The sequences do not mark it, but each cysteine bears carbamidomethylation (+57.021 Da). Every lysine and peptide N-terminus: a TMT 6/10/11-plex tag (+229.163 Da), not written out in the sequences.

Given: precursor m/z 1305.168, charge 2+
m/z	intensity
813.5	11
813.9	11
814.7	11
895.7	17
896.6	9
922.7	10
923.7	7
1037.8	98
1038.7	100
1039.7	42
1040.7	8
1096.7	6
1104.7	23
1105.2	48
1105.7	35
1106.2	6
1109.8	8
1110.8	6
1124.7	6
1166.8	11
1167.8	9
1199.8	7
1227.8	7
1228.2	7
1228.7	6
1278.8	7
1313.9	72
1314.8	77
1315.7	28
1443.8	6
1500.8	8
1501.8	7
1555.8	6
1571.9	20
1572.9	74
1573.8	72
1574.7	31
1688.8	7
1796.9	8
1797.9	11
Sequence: GDYKDSGDFGAPQPQVQSVR
Assignment confidence: 90%
Runners-up: nothing close
Theoretical neutral mass: 2608.3287 Da
Protein match: Beta-crystallin B2 (CRYBB2, P02522)
Position in protein: 169-188
Protein's organism: Bos taurus
Interpreted peaks:
| m/z | ion |
|---|---|
| 813.5 | y7 |
| 922.7 | b4 |
| 1037.8 | b5 |
| 1038.7 | y9 |
| 1039.7 | y9 13C |
| 1096.7 | a6 |
| 1104.7 | y18++ |
| 1109.8 | y10 |
| 1110.8 | y10 13C |
| 1124.7 | b6 |
| 1166.8 | y11 |
| 1167.8 | y11 13C |
| 1278.8 | b8-H2O |
| 1313.9 | y12 |
| 1443.8 | b9 |
| 1500.8 | b10 |
| 1501.8 | b10 13C |
| 1555.8 | y15-NH3 |
| 1571.9 | b11 |
| 1572.9 | y15 |
| 1573.8 | y15 13C |
| 1796.9 | b13 |

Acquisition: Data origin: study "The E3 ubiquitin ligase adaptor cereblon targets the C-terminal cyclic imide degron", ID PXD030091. The study's record names Homo sapiens and Bos taurus. Recorded for this sample: material: eye lens; extract: tryptic peptides, high-pH reversed-phase fraction; fraction: 4. The protease here was trypsin. Fragmentation: CID; instrument: Orbitrap Fusion Lumos. Fragment masses are of low resolution, good to about 0.5 m/z.